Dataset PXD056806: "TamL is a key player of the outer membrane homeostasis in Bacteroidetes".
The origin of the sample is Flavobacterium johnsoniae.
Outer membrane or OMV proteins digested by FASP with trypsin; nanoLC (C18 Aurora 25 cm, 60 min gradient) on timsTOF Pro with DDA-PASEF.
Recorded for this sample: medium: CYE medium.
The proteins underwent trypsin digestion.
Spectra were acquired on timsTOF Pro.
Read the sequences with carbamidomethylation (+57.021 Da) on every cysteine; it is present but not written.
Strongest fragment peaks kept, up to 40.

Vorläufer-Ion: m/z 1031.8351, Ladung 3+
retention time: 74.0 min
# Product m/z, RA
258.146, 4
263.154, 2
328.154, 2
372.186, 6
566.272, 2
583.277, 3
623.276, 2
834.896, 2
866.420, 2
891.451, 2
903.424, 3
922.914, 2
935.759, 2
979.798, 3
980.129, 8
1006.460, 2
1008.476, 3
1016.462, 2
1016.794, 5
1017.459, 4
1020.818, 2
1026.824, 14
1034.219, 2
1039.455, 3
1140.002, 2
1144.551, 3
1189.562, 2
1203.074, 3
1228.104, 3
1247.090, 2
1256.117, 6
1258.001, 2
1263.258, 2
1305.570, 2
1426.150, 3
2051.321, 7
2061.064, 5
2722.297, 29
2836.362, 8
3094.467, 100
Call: GVTNPNGPAFLMYEHTDGLNYINTEVAR
Estimated confidence: possible
Precursor neutral mass: 3092.483 Da
Peak identities: 866.420 -> y15++; 1256.117 -> y22++; 2722.297 -> y24 +PN; 2836.362 -> y25 +N; 979.798 -> y26+++ +T; 258.146 -> b3 +GVT; 372.186 -> b4 +N; 583.277 -> b6 +PN; 922.914 -> b17++; 1203.074 -> b22++; 1247.090 -> y22-H2O++; 623.276 -> b7-NH3; 980.129 -> y26+++ isotope